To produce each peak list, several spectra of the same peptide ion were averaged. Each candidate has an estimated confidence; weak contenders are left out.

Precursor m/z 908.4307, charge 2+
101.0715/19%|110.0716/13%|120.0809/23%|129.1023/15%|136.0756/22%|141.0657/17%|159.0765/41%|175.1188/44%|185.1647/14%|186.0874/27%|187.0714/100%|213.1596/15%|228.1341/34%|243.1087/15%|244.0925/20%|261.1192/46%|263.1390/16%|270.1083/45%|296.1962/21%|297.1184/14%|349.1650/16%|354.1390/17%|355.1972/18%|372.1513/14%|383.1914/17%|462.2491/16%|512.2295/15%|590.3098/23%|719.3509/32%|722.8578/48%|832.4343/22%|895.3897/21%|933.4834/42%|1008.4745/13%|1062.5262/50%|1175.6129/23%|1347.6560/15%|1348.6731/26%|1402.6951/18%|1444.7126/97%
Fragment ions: 101.0715: Q immonium, 159.0765: a2, 175.1188: y1, 186.0874: GQ internal, 187.0714: b2, 244.0925: b3, 270.1083: PGD internal, 349.1650: y2, 354.1390: b4-H2O, 372.1513: b4, 383.1914: PGDI internal, 462.2491: y3, 512.2295: PGDIE internal, 590.3098: y4, 719.3509: y5, 722.8578: y12++, 832.4343: y6, 933.4834: y7, 1062.5262: y8, 1175.6129: y9, 1347.6560: y11, 1444.7126: y12
Sequence: GEGQPGDIETLEQLC(pam)R (0.99)
Molecular formula: C74H122N22O29S
Monoisotopic mass: 1814.8469 Da
Intensity explained: 67%
Protein match: NADH-quinone oxidoreductase subunit F (nuoF, P31979)
Order not fixed by the main ion series: G1-E2, G6-D7

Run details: The sample was taken from Escherichia coli. The spectra were recorded with HCD fragmentation.